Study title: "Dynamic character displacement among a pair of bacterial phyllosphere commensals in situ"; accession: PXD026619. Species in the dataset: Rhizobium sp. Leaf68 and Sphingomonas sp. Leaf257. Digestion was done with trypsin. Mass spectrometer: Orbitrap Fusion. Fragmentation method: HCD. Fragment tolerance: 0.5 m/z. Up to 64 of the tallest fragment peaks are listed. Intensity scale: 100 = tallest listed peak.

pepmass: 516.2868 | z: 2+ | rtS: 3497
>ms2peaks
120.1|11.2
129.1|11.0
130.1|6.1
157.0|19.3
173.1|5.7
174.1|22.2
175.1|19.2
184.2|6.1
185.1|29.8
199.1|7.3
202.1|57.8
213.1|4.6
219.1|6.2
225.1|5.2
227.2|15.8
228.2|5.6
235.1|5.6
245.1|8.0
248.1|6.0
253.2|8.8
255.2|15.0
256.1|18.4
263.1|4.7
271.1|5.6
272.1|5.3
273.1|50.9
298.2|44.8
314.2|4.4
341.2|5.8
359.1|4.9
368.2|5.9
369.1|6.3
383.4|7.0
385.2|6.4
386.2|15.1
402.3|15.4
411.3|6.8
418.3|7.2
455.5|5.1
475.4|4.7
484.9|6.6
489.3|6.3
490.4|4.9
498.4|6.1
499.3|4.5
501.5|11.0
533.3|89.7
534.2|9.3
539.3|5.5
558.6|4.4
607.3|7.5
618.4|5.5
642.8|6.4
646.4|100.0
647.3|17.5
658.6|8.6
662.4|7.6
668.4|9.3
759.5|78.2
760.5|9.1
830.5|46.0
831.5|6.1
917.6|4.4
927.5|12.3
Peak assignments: 646.4: y5, 533.3: y4, 759.5: y6, 202.1: b2, 273.1: b3, 830.5: y7, 185.1: b2-NH3, 174.1: a2, 157.0: y1-H2O, 175.1: y1, 256.1: b3-NH3, 647.3: y5 M+1, 402.3: y3, 386.2: b4, 255.2: b3-H2O, 534.2: y4 M+1, 760.5: y6 M+1, 245.1: a3, 385.2: y3-NH3, 369.1: b4-NH3, 831.5: y7 M+1, 184.2: b2-H2O, 368.2: b4-H2O, 499.3: b5, 917.6: y8
Top candidate: NSALIMNIR
Chance of being right: 99%
Elemental formula: C43H78N14O13S | Precursor mass error: -0.3 ppm | Matched intensity: 68% | Observed mass: 1030.559 Da